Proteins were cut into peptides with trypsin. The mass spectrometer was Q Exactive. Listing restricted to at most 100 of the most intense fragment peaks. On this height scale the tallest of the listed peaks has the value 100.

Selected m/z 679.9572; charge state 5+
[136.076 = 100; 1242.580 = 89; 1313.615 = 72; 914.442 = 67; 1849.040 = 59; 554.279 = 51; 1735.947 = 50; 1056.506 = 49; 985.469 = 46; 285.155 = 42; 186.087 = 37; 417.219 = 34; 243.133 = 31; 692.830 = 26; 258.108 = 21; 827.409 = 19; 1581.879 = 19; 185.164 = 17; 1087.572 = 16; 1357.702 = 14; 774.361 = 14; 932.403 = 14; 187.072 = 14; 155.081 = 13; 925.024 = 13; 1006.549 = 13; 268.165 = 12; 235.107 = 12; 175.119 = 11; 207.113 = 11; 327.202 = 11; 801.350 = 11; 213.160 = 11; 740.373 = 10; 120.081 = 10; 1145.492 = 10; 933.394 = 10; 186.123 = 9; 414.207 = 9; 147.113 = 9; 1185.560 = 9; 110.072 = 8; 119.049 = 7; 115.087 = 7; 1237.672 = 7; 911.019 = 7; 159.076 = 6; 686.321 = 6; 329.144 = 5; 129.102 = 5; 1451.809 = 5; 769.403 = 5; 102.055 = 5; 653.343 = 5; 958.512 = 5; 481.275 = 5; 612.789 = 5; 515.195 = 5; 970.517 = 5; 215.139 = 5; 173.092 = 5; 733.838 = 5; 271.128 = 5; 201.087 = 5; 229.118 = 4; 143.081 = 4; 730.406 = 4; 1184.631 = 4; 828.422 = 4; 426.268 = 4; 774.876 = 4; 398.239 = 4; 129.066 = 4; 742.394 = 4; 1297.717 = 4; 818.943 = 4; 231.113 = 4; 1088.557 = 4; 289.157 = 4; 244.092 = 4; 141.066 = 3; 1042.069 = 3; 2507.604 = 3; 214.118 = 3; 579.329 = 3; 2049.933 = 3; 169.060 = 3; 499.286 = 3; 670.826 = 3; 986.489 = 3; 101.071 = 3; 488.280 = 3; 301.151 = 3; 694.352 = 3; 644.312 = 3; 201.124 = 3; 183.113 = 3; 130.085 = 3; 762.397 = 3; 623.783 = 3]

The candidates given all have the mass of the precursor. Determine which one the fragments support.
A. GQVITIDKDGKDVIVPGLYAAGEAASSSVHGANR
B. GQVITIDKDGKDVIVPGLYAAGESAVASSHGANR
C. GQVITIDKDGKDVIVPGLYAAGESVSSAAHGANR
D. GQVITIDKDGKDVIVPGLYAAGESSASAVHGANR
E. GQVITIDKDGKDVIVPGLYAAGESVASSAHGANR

Option A. The b and y ion matches total 28 for A, 22 for B, 22 for C, 23 for D and 22 for E.

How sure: 99%
Assigned peaks: 101.071: immonium Q | 102.055: immonium E | 110.072: immonium H | 115.087: int AA-CO | 129.066: int AG | 136.076: immonium Y | 141.066: int AS-H2O | 143.081: int AA | 155.081: int PG | 159.076: int AS | 169.060: b2-NH3 | 173.092: int EA-CO | 175.119: y1 | 185.164: int VI-CO | 186.087: b2 | 186.123: int GK | 187.072: int GE | 201.087: int EA | 201.124: int ID-CO | 207.113: int YA-CO | 213.160: int VI | 215.139: int IT | 229.118: int ID | 235.107: int YA | 258.108: int AGE | 268.165: int PGL | 285.155: b3 | 289.157: y2 | 301.151: int KDG | 329.144: int AAGE | 398.239: b4 | 414.207: y8++ | 417.219: y4 | 481.275: b5-H2O | 499.286: b5 | 554.279: y5 | 579.329: b17+++ | 612.789: y13-H2O++ | 653.343: y6 | 692.830: y15++ | 740.373: y7 | 774.361: y16++ | 827.409: y8 | 914.442: y9 | 925.024: b18++ | 970.517: b9 | 985.469: y10 | 1006.549: b19++ | 1042.069: b20++ | 1056.506: y11 | 1185.560: y12 | 1242.580: y13 | 1313.615: y14 | 1581.879: b15 | 1735.947: b17 | 1849.040: b18